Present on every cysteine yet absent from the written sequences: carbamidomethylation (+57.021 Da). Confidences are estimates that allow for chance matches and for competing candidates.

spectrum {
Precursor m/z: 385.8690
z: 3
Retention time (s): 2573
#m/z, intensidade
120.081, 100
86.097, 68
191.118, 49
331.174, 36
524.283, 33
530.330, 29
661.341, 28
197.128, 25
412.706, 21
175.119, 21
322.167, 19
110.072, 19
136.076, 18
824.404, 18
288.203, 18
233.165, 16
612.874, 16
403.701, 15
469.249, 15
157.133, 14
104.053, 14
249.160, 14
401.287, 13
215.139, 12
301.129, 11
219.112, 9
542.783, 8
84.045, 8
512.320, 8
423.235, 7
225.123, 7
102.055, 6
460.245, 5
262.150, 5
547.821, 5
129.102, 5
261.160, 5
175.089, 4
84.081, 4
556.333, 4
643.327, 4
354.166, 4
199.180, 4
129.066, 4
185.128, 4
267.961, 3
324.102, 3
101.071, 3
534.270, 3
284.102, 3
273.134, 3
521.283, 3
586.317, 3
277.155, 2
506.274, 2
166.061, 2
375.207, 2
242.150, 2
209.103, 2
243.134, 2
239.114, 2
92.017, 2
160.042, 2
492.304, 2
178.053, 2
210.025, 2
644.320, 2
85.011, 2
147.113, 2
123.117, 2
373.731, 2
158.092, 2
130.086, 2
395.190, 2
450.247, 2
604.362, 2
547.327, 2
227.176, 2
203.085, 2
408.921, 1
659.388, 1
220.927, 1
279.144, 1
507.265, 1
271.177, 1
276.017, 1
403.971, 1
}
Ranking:
#1 AFIYHTTFR (high, 99%)
PTMs: none | Calculated mass: 1154.5873 Da | Precursor mass error: -1.8 ppm | Matched intensity: 66% | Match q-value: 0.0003 | Species: Homo sapiens | Precursor neutral mass: 1154.585 Da
Fragment matches: 86.097: immonium L/I, 110.072: immonium H, 120.081: immonium F, 136.076: immonium Y, 158.092: y1-NH3+, 175.119: y1+, 191.118: a2+, 219.112: b2+, 233.165: FI-CO internal, 239.114: HT internal, 249.160: IY-CO internal, 261.160: FI internal, 273.134: YH-CO internal, 277.155: IY internal, 301.129: YH internal, 322.167: y5-H2O++, 331.174: y5++, 403.701: y6-H2O++, 412.706: y6++, 423.235: y3+, 460.245: y7-H2O++, 469.249: y7++, 506.274: y4-H2O+, 524.283: y4+, 534.270: y8-NH3++, 542.783: y8++, 643.327: y5-H2O+, 644.320: y5-NH3+, 661.341: y5+, 824.404: y6+

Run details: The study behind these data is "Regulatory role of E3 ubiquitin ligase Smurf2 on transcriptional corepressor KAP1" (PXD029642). Organism of origin: Homo sapiens. Experimental condition: strain: HEK293T; material: cells; genotype: FLAG-KAP1 overexpression. Peptides were generated by digestion with trypsin. The instrument in this experiment was Q Exactive; ions were fragmented by HCD.